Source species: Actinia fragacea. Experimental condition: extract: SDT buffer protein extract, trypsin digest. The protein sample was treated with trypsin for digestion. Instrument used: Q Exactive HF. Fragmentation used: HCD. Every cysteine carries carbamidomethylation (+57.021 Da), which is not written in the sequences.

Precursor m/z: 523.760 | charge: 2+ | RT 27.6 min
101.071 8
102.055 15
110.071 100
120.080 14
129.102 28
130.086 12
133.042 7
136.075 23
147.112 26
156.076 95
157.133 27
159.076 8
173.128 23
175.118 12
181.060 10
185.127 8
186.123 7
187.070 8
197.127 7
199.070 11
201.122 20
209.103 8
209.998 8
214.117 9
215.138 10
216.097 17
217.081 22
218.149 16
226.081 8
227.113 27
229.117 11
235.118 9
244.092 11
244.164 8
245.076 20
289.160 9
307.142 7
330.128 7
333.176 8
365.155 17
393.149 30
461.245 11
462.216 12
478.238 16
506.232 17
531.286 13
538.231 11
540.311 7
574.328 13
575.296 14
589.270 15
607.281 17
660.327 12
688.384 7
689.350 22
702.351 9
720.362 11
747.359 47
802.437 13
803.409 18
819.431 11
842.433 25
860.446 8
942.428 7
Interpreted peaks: 175.118 = y1; 289.160 = y2; 531.286 = y4; 660.327 = y5; 747.359 = y6; 860.446 = y7; 187.070 = b2; 842.433 = y7-18; 159.076 = a2; 102.055 = immonium E
Proposed sequence: ADISELENR
Posterior probability: 0.90
Chemical formula: C42H71N13O18
Intensity explained: 15%
Cleavages seen: 6 of 8
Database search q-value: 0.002
Protein match: Leucine zipper transcription factor-like protein 1 (LOC116298142, A0A6P8IBW7)
Location: 99-107
Peptide ends: one end was not made by the enzyme